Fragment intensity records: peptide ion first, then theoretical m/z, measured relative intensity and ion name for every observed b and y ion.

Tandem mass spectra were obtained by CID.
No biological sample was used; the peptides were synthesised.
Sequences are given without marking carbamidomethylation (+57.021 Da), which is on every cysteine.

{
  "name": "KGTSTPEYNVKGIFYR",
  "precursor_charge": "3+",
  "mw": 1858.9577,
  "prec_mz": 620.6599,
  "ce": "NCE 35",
  "ms2": [[175.119, 1, "y1"], [186.124, 1, "b2"], [238.129, 1, "b5++"], [243.129, 1, "y3++"], [287.171, 1, "b3"], [299.671, 1, "y4++"], [328.182, 1, "y5++"], [338.182, 3, "y2"], [351.177, 1, "b7++"], [374.203, 1, "b4"], [392.229, 14, "y6++"], [432.709, 1, "b8++"], [441.763, 4, "y7++"], [475.251, 6, "b5"], [485.251, 11, "y3"], [489.730, 2, "b9++"], [498.785, 5, "y8++"], [539.264, 4, "b10++"], [572.304, 4, "b6"], [580.317, 50, "y9++"], [598.335, 7, "y4"], [603.312, 15, "b11++"], [631.822, 1, "b12++"], [644.838, 1, "y10++"], [655.356, 93, "y5"], [688.364, 3, "b13++"], [693.364, 50, "y11++"], [701.346, 22, "b7"], [743.888, 14, "y12++"], [761.899, 2, "b14++"], [783.451, 38, "y6"], [787.404, 14, "y13++"], [837.928, 19, "y14++"], [843.430, 2, "b15++"], [864.410, 7, "b8"], [866.439, 100, "y15++"], [882.520, 8, "y7"], [978.453, 14, "b9"], [996.562, 5, "y8"], [1077.521, 17, "b10"], [1159.626, 2, "y9"], [1205.616, 1, "b11"], [1288.668, 1, "y10"], [1375.722, 1, "b13"], [1385.721, 4, "y11"], [1486.769, 1, "y12"]]
}

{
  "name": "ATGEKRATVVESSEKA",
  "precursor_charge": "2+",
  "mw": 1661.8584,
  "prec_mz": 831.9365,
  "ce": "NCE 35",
  "ms2": [[347.193, 1, "y3"], [359.156, 2, "b4"], [408.222, 1, "b8++"], [434.225, 3, "y4"], [457.756, 1, "b9++"], [475.245, 1, "y9++"], [487.251, 1, "b5"], [507.291, 2, "b10++"], [521.257, 14, "y5"], [571.812, 2, "b11++"], [588.815, 1, "y11++"], [615.328, 4, "b12++"], [643.352, 5, "b6"], [650.299, 14, "y6"], [652.862, 20, "y12++"], [658.844, 4, "b13++"], [714.389, 22, "b7"], [717.383, 1, "y13++"], [723.365, 36, "b14++"], [745.894, 6, "y14++"], [749.368, 11, "y7"], [787.413, 100, "b15++"], [796.418, 20, "y15++"], [815.437, 7, "b8"], [848.436, 4, "y8"], [914.505, 17, "b9"], [949.484, 3, "y9"], [1013.574, 31, "b10"], [1020.521, 4, "y10"], [1142.616, 41, "b11"], [1176.622, 3, "y11"], [1229.648, 8, "b12"], [1304.717, 1, "y12"], [1316.680, 7, "b13"], [1445.723, 27, "b14"], [1490.781, 1, "y14"]]
}

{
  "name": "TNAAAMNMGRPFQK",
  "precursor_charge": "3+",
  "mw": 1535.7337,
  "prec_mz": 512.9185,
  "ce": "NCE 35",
  "ms2": [[147.113, 1, "y1"], [216.098, 13, "b2"], [260.150, 1, "y4++"], [275.171, 1, "y2"], [287.135, 7, "b3"], [338.200, 1, "y5++"], [358.172, 3, "b4"], [366.711, 1, "y6++"], [422.240, 1, "y3"], [429.209, 1, "b5"], [432.231, 3, "y7++"], [489.253, 3, "y8++"], [509.731, 1, "b10++"], [519.293, 1, "y4"], [554.773, 22, "y9++"], [558.258, 1, "b11++"], [560.250, 1, "b6"], [590.292, 70, "y10++"], [625.810, 54, "y11++"], [661.329, 100, "y12++"], [674.293, 1, "b7"], [675.394, 1, "y5"], [695.821, 1, "b13++"], [718.350, 6, "y13++"], [732.415, 1, "y6"], [805.333, 1, "b8"], [863.456, 1, "y7"], [977.499, 1, "y8"], [1018.456, 1, "b10"], [1179.576, 1, "y10"], [1262.577, 1, "b12"]]
}

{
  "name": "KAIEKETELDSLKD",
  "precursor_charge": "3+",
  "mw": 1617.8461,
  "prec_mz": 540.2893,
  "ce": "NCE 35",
  "ms2": [[157.115, 1, "b3++"], [188.116, 1, "y3++"], [200.139, 1, "b2"], [262.140, 8, "y2"], [289.145, 1, "y5++"], [313.223, 3, "b3"], [345.687, 1, "y6++"], [350.205, 2, "b6++"], [375.224, 2, "y3"], [400.729, 2, "b7++"], [410.208, 1, "y7++"], [442.266, 7, "b4"], [460.732, 3, "y8++"], [462.256, 19, "y4"], [465.251, 5, "b8++"], [521.793, 11, "b9++"], [525.253, 4, "y9++"], [570.361, 11, "b5"], [577.283, 15, "y5"], [589.301, 4, "y10++"], [622.822, 10, "b11++"], [653.822, 6, "y11++"], [679.364, 33, "b12++"], [690.367, 14, "y6"], [699.404, 3, "b6"], [710.364, 18, "y12++"], [743.412, 14, "b13++"], [745.883, 100, "y13++"], [800.451, 2, "b7"], [819.409, 7, "y7"], [920.457, 4, "y8"], [929.494, 2, "b8"], [1042.578, 1, "b9"], [1049.500, 2, "y9"], [1157.605, 1, "b10"], [1177.595, 1, "y10"], [1244.637, 1, "b11"], [1306.637, 1, "y11"], [1357.721, 1, "b12"]]
}

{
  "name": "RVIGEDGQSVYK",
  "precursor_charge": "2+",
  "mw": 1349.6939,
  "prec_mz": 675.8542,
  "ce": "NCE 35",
  "ms2": [[256.177, 4, "b2"], [310.176, 50, "y2"], [341.182, 5, "y6++"], [364.190, 1, "b7++"], [369.261, 10, "b3"], [398.695, 1, "y7++"], [409.245, 8, "y3"], [426.282, 4, "b4"], [428.220, 2, "b8++"], [463.217, 35, "y8++"], [471.736, 13, "b9++"], [496.277, 16, "y4"], [521.270, 2, "b10++"], [548.269, 1, "y10++"], [555.325, 27, "b5"], [602.801, 2, "b11++"], [624.335, 2, "y5"], [670.352, 46, "b6"], [681.357, 30, "y6"], [727.373, 8, "b7"], [796.384, 12, "y7"], [855.432, 25, "b8"], [925.426, 11, "y8"], [942.464, 30, "b9"], [982.448, 6, "y9"], [1041.532, 100, "b10"], [1095.532, 4, "y10"], [1194.600, 6, "y11"], [1204.596, 40, "b11"]]
}

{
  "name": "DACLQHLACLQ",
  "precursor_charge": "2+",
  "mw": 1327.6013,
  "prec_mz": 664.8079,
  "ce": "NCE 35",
  "ms2": [[187.071, 1, "b2"], [260.160, 19, "y2"], [347.102, 6, "b3"], [363.155, 1, "b6++"], [371.189, 1, "y6++"], [419.697, 1, "b7++"], [420.191, 48, "y3"], [435.219, 1, "y7++"], [455.216, 1, "b8++"], [460.186, 4, "b4"], [491.228, 8, "y4"], [535.231, 19, "b9++"], [571.776, 14, "y9++"], [588.245, 4, "b5"], [591.773, 57, "b10++"], [604.312, 9, "y5"], [607.294, 2, "y10++"], [725.304, 9, "b6"], [741.371, 11, "y6"], [838.388, 15, "b7"], [869.430, 8, "y7"], [909.425, 100, "b8"], [982.514, 8, "y8"], [1069.455, 53, "b9"], [1142.545, 1, "y9"], [1182.539, 84, "b10"], [1213.582, 1, "y10"]]
}

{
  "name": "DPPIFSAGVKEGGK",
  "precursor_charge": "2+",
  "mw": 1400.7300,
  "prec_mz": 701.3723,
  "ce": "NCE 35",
  "ms2": [[204.134, 1, "y2"], [213.087, 1, "b2"], [261.156, 1, "y3"], [310.140, 1, "b3"], [373.214, 1, "y8++"], [390.198, 1, "y4"], [423.224, 1, "b4"], [490.264, 1, "y10++"], [518.293, 1, "y5"], [570.292, 1, "b5"], [571.298, 1, "b11++"], [595.332, 5, "y12++"], [617.362, 1, "y6"], [628.320, 1, "b13++"], [643.859, 100, "y13++"], [657.324, 1, "b6"], [674.383, 3, "y7"], [728.361, 1, "b7"], [745.420, 1, "y8"], [785.383, 1, "b8"], [832.452, 2, "y9"], [884.451, 1, "b9"], [979.521, 2, "y10"], [1012.546, 1, "b10"], [1092.605, 1, "y11"], [1141.589, 1, "b11"], [1189.658, 1, "y12"], [1198.610, 1, "b12"], [1255.632, 1, "b13"], [1286.710, 1, "y13"]]
}

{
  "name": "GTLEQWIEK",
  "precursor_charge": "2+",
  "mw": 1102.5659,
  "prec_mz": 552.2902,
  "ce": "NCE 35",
  "ms2": [[159.076, 1, "b2"], [272.160, 4, "b3"], [276.155, 16, "y2"], [288.163, 1, "y4++"], [352.192, 1, "y5++"], [389.239, 19, "y3"], [401.203, 17, "b4"], [473.256, 100, "y7++"], [523.779, 4, "y8++"], [529.262, 20, "b5"], [575.319, 29, "y4"], [703.377, 46, "y5"], [715.341, 9, "b6"], [828.425, 19, "b7"], [832.420, 47, "y6"], [945.504, 17, "y7"], [957.468, 23, "b8"]]
}

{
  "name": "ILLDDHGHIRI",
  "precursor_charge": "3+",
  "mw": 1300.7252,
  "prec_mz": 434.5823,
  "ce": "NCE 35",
  "ms2": [[132.102, 1, "y1"], [201.147, 1, "y3++"], [227.175, 11, "b2"], [269.677, 1, "y4++"], [288.203, 1, "y2"], [298.187, 1, "y5++"], [340.259, 1, "b3"], [354.190, 1, "b6++"], [366.717, 3, "y6++"], [382.701, 1, "b7++"], [401.287, 1, "y3"], [424.230, 3, "y7++"], [451.230, 1, "b8++"], [455.286, 1, "b4"], [481.744, 7, "y8++"], [507.772, 1, "b9++"], [538.286, 100, "y9++"], [538.346, 100, "y4"], [570.313, 1, "b5"], [585.823, 2, "b10++"], [594.828, 21, "y10++"], [595.367, 21, "y5"], [707.372, 1, "b6"], [732.426, 1, "y6"], [764.394, 1, "b7"], [847.453, 1, "y7"], [901.453, 1, "b8"], [962.480, 1, "y8"]]
}

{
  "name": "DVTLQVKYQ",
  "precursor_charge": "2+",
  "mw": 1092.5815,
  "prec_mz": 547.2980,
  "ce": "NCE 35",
  "ms2": [[147.076, 1, "y1"], [215.103, 18, "b2"], [269.155, 1, "y4++"], [310.140, 22, "y2"], [316.150, 24, "b3"], [333.184, 4, "y5++"], [389.727, 3, "y6++"], [429.234, 21, "b4"], [438.235, 49, "y3"], [440.250, 53, "y7++"], [474.263, 3, "b8++"], [489.785, 2, "y8++"], [537.303, 63, "y4"], [557.293, 10, "b5"], [656.361, 49, "b6"], [665.362, 100, "y5"], [778.446, 27, "y6"], [784.456, 15, "b7"], [879.493, 35, "y7"], [947.520, 33, "b8"], [978.562, 1, "y8"]]
}

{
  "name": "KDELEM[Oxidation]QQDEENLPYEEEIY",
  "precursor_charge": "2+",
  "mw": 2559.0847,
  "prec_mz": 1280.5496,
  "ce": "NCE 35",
  "ms2": [[373.172, 1, "b3"], [424.208, 1, "y3"], [486.256, 1, "b4"], [553.250, 1, "y4"], [615.298, 3, "b5"], [682.293, 1, "y5"], [696.285, 1, "b11++"], [753.307, 1, "b12++"], [762.334, 15, "b6"], [809.849, 1, "b13++"], [845.356, 1, "y6"], [858.375, 1, "b14++"], [890.392, 5, "b7"], [939.907, 1, "b15++"], [942.409, 60, "y7"], [1004.428, 9, "b16++"], [1018.451, 7, "b8"], [1055.493, 11, "y8"], [1068.949, 4, "b17++"], [1133.471, 42, "b18++"], [1133.478, 42, "b9"], [1169.536, 4, "y9"], [1190.013, 54, "b19++"], [1262.521, 8, "b10"], [1298.579, 1, "y10"], [1391.563, 11, "b11"], [1427.621, 3, "y11"], [1505.606, 13, "b12"], [1542.648, 2, "y12"], [1618.690, 100, "b13"], [1670.707, 2, "y13"], [1715.743, 2, "b14"], [1798.765, 1, "y14"], [1878.806, 5, "b15"], [1945.801, 2, "y15"]]
}